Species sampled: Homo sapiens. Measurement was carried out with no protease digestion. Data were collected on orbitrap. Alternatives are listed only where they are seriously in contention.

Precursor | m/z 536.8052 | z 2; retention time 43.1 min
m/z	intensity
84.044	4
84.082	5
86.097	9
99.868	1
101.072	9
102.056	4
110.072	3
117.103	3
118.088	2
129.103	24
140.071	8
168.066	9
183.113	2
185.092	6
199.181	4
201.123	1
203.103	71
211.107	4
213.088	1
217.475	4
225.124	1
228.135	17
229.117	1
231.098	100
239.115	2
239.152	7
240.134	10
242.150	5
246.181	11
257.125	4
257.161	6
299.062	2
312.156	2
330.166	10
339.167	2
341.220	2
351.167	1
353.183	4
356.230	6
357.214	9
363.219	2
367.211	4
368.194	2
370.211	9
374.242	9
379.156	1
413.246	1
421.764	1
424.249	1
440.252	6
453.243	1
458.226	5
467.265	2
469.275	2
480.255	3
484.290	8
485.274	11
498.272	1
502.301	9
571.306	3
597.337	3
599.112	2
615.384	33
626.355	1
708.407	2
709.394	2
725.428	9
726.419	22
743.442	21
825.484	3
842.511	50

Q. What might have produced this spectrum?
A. TEVQLQQKV
Posterior probability: 0.99

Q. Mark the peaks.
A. imm(E-H2O) = 84.044 | imm(K-NH3) = 84.082 | imm(L/I) = 86.097 | imm(Q) = 101.072 | imm(E) = 102.056 | y1 = 118.088 | int EV-CO = 201.123 | a2 = 203.103 | int EV-H2O = 211.107 | b2-H2O = 213.088 | int VQ = 228.135 | int EV = 229.117 | b2 = 231.098 | int QL = 242.150 | y2 = 246.181 | int QQ = 257.125 | int QK = 257.161 | b3-H2O = 312.156 | b3 = 330.166 | int VQL = 341.220 | y3-H2O = 356.230 | y3-NH3 = 357.214 | int QLQ = 370.211 | y3 = 374.242 | y7-NH3^2 = 413.246 | y7^2 = 421.764 | b4 = 458.226 | int VQLQ = 469.275 | y4-H2O = 484.290 | y4-NH3 = 485.274 | int QLQQ = 498.272 | y4 = 502.301 | b5 = 571.306 | y5 = 615.384 | y6-NH3 = 726.419 | y6 = 743.442 | y7-NH3 = 825.484 | y7 = 842.511

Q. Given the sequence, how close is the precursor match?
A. The error is +3.2 ppm relative to the theoretical m/z of 536.8035.

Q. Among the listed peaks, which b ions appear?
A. b2, b3, b4 and b5.